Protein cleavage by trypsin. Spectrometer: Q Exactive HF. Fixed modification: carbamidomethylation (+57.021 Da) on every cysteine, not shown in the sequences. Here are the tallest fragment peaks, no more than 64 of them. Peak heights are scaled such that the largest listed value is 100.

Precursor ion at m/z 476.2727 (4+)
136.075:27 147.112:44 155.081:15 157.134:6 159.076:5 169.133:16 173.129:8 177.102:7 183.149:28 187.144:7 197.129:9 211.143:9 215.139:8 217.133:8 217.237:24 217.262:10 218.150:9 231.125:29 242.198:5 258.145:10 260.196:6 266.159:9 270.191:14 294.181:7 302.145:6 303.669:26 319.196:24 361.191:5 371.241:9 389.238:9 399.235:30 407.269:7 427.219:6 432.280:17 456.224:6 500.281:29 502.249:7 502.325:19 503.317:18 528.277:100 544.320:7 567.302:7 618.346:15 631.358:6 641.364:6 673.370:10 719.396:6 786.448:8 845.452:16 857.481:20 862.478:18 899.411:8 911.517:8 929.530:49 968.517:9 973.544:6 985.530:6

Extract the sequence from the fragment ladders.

The precursor has m/z 476.2727 and charge 4+, which gives a neutral mass of 1901.062 Da.

y series, read from the C-terminus, starting from water plus a proton (19.018):
y1 147.112: +128.094 = K
y2 218.150: +71.038 = A
y3 319.196: +101.046 = T
y4 432.280: +113.084 = L/I
y5 503.317: +71.037 = A
y6 618.346: +115.029 = D
y7 719.396: +101.050 = T
y9 929.530: +210.134 = possibly L/I + P
Mass difference, last y ion to MH+: 972.54 = an unread stretch

The b ladder begins at 1.007 (a proton) and is read from the N-terminus:
b2 270.191: +269.184 = possibly L/I + R
b3 399.235: +129.044 = E
b4 528.277: +129.042 = E
b5 641.364: +113.087 = L/I
b7 845.452: +204.088 = possibly F + G
b8 973.544: +128.092 = K

Reading, N- to C-terminus: [269.184]EEL[204.088]K[210.134]TDALTAK (unresolved stretches are given as masses). L = Leu or Ile.

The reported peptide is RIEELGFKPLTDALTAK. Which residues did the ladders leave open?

RI weighs 269.185, for the gap of 269.184.
GF weighs 204.090, for the gap of 204.088.
PL weighs 210.137, for the gap of 210.134.
The peptide's calculated mass is 1901.062 Da.

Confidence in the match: 99%
Assigned peaks: y_1 at 147.112 | PL-CO internal at 183.149 | LT-CO internal at 187.144 | LT-H2O internal at 197.129 | PL internal at 211.143 | LT internal at 215.139 | y_2 at 218.150 | a_2 at 242.198 | b_2 at 270.191 | y_3 at 319.196 | a_3 at 371.241 | b_3 at 399.235 | PLTD internal at 427.219 | y_4 at 432.280 | a_4 at 500.281 | y_5 at 503.317 | b_4 at 528.277 | y_6 at 618.346 | y_12²⁺ at 631.358 | b_5 at 641.364 | y_7 at 719.396 | b_7 at 845.452 | y_9-H2O at 911.517 | y_9 at 929.530 | b_8 at 973.544
Likely also present: KHPFGPGPVQALEHFLK (4+, m/z 476.27): y_2 at 260.196 | b_2 at 266.159 | y_4 at 544.320 | b_5 at 567.302 | y_5 at 673.370 | y_6 at 786.448 | y_7 at 857.481